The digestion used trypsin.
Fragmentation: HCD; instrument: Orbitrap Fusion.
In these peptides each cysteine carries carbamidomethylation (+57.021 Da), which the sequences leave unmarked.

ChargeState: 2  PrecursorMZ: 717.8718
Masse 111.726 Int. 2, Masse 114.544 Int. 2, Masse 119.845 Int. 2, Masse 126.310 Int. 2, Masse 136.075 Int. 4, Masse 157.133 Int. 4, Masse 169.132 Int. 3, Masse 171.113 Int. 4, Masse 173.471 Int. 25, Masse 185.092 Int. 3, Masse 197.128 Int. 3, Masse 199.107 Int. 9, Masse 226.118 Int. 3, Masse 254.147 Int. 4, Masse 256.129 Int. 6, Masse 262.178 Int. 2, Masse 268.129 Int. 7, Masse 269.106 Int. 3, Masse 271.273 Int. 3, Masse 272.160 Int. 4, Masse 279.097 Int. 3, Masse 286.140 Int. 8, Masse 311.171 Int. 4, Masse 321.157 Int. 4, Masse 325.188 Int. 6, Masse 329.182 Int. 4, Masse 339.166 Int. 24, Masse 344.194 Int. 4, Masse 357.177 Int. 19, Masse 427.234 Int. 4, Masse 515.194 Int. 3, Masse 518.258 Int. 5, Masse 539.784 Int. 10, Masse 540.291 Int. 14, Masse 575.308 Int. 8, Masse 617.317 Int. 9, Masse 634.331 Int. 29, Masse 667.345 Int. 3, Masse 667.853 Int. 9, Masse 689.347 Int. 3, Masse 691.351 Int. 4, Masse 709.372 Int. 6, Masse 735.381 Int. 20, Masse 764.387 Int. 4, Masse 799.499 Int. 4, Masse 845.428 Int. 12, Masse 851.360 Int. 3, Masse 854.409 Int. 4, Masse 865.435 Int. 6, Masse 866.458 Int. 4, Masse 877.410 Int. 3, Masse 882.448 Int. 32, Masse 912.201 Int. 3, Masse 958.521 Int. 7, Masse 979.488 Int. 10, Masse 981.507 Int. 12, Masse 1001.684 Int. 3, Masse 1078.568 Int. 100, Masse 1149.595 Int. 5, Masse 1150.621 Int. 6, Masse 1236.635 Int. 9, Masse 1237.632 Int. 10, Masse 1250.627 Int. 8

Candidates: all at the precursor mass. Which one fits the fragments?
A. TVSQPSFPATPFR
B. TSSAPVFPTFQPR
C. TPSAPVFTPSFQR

Final answer: C, TPSAPVFTPSFQR. The b and y ion matches total 1 for A, 1 for B and 13 for C.

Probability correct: 0.99
Peaks accounted for: 169.13 internal-PV-CO, 171.11 a2, 185.09 internal-PS, 197.13 internal-PV, 199.11 b2, 256.13 internal-PSA, 268.13 b3-H2O, 286.14 b3, 329.18 a4, 339.17 b4-H2O, 344.19 internal-PVF, 357.18 b4, 539.78 y9²⁺, 575.31 y10²⁺, 634.33 y5, 667.35 y12²⁺, 735.38 y6, 882.45 y7, 981.51 y8, 1078.57 y9, 1149.60 y10, 1236.64 y11, 1237.63 y11 M+1